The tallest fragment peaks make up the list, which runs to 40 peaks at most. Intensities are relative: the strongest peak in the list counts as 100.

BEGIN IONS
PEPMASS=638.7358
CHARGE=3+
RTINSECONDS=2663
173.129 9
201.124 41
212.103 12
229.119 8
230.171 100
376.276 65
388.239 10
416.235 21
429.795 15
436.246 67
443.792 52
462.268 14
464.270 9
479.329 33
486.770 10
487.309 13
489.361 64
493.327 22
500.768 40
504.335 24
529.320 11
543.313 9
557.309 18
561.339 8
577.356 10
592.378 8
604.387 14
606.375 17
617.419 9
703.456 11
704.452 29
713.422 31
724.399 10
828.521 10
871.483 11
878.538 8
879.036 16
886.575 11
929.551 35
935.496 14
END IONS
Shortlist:
#1 (tmt)-GEIK(tmt)VPEVDIK(tmt) - 99%
PTMs: a TMT 6/10/11-plex tag on the N-terminus, a TMT 6/10/11-plex tag on K4 and a TMT 6/10/11-plex tag on K11; Chemical formula: C79[13C]12H155N16[15N]3O24; Precursor error: +2.6 ppm; Matched intensity: 50%; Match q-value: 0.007
Ions assigned: 230.171 [whole tag], 376.276 [y1], 489.361 [y2], 443.792 [b4^2], 929.551 [y6], 713.422 [b9^2], 493.327 [b5^2], 416.235 [b2], 606.375 [b7^2], 604.387 [y3], 886.575 [b4], 703.456 [y4], 529.320 [b3], 388.239 [a2]

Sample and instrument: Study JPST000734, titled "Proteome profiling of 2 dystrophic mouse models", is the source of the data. Material from Mus musculus was analysed. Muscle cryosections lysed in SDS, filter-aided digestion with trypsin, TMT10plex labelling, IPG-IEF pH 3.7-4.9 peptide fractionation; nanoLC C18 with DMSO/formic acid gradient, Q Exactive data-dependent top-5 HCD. The sample was digested using trypsin. Instrument and fragmentation method: Q Exactive, HCD.